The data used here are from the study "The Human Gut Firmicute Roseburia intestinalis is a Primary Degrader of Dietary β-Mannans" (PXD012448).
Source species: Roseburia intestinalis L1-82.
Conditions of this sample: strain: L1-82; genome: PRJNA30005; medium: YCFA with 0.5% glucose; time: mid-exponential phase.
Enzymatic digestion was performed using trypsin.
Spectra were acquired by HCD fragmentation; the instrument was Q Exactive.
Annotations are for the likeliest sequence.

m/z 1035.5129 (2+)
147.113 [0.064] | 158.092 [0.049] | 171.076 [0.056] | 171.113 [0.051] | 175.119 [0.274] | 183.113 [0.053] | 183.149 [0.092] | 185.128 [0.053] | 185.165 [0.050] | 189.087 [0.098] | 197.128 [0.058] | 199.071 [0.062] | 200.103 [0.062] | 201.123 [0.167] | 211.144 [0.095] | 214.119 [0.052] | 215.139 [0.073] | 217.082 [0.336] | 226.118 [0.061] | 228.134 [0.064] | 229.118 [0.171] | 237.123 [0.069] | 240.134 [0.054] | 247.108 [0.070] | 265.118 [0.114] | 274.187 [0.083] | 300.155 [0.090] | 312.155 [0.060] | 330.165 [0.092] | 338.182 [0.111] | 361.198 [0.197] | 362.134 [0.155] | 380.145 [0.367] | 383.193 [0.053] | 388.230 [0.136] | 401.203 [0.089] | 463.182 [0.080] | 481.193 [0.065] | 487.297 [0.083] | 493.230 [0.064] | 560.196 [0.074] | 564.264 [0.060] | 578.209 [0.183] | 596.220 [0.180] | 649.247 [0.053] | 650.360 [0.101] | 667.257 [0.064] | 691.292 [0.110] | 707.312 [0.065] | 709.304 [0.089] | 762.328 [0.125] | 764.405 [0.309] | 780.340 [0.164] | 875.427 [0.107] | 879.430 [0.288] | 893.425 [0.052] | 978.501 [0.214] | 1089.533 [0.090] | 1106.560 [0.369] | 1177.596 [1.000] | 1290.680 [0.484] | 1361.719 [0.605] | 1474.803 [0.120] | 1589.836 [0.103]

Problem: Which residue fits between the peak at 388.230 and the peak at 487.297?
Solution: The separation is 99.067, consistent with valine (V) at residue mass 99.068.

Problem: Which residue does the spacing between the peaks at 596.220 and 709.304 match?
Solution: Gap: 113.084 | Match: leucine or isoleucine (L/I) | Residue mass: 113.084

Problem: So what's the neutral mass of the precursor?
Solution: From (m/z − 1.00728) × 2 we get 2069.011 Da.

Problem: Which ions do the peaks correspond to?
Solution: 175.119 -> y1, 274.187 -> y2, 388.230 -> y3, 487.297 -> y4, 650.360 -> y5, 764.405 -> y6, 879.430 -> y7, 978.501 -> y8, 1106.560 -> y9, 1177.596 -> y10, 1290.680 -> y11, 1361.719 -> y12, 1474.803 -> y13, 1589.836 -> y14, 217.082 -> b2, 380.145 -> b3, 481.193 -> b4, 596.220 -> b5, 709.304 -> b6, 780.340 -> b7, 893.425 -> b8, 158.092 -> y1-17, 1089.533 -> y9-17, 199.071 -> b2-18, 362.134 -> b3-18, 463.182 -> b4-18, 578.209 -> b5-18, 691.292 -> b6-18, 762.328 -> b7-18, 189.087 -> a2, 185.128 -> int IA, 200.103 -> int AQ, 201.123 -> int DI-28, 214.119 -> int VN, 228.134 -> int QV, 229.118 -> int DI, 237.123 -> int YT-28, 247.108 -> int YT-18, 265.118 -> int YT, 300.155 -> int DIA, 312.155 -> int TDI-18, 330.165 -> int TDI, 401.203 -> int TDIA, 493.230 -> int YTDI

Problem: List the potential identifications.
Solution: SEYTDIAIAQVDNYVNVR
P(correct): 0.99

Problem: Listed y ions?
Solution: y1, y2, y3, y4, y5, y6, y7, y8, y9, y10, y11, y12, y13 and y14.

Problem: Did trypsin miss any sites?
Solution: The peptide contains none.

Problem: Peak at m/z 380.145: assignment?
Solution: m/z 380.145, ion b3, the first 3 residues (SEY), charge 1+.

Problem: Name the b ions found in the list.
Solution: b2, b3, b4, b5, b6, b7 and b8.